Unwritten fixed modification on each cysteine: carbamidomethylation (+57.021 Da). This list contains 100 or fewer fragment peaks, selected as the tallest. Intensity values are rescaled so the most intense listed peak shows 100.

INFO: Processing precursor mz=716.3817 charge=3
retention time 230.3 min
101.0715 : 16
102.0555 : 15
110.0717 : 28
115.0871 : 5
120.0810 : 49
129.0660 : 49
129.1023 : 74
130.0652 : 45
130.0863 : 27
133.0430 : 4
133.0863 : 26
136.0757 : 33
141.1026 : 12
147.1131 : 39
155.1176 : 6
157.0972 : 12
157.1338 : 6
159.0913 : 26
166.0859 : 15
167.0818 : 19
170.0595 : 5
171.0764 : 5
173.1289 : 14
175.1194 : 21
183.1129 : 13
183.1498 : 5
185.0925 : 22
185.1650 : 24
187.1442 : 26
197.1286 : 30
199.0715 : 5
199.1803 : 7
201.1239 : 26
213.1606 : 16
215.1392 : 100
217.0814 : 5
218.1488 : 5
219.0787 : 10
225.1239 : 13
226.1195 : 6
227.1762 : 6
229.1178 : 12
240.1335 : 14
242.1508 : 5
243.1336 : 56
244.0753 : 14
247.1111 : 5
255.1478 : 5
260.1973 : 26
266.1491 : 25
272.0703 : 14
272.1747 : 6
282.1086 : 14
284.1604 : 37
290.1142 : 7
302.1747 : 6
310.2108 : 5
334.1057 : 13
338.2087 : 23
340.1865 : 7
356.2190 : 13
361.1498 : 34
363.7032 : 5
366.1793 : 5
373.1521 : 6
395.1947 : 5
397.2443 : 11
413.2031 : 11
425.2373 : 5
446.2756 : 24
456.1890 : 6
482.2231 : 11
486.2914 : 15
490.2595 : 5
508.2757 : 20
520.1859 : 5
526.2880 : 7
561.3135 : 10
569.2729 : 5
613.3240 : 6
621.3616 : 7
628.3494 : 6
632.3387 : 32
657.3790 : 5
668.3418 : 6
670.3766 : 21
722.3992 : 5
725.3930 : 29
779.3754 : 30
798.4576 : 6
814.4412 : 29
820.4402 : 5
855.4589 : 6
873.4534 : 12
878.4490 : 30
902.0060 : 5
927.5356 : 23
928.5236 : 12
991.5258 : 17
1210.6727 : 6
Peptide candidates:
- ELLSTITDPSVIVM(+15.99)ADWLK | 0.99
Modifications: oxidation on M14 | Formula: C97H159N21O31S | Theoretical neutral mass: 2146.1232 Da | Explained intensity: 42% | Bonds covered: 11 of 18 | Protein's organism: Homo sapiens | Observed mass: 2146.123 Da
Explained peaks: a1 at 102.06 | y1-H2O at 129.10 | y1-NH3 at 130.09 | y1 at 147.11 | immonium W at 159.09 | a2 at 215.14 | b2-H2O at 225.12 | b2 at 243.13 | y2 at 260.20 | PSV-H2O internal at 266.15 | PSV internal at 284.16 | M(+15.99)AD internal at 334.11 | b3-H2O at 338.21 | b3 at 356.22 | ADW internal at 373.15 | PSVI internal at 397.24 | b4-H2O at 425.24 | y3 at 446.28 | M(+15.99)ADW internal at 520.19 | b5-H2O at 526.29 | y5 at 632.34 | b6 at 657.38 | y6 at 779.38 | y7-CH4SO at 814.44 | b8-H2O at 855.46 | b8 at 873.45 | y7 at 878.45 | y8 at 991.53

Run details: Organism(s): Homo sapiens. Experimental condition: material: fibroblast cells; treatment: interleukin 1-beta; extract: nuclear protein fraction; method: data-dependent LC-MS/MS, Q Exactive, label-free. The digestion used trypsin. Fragmentation technique: HCD.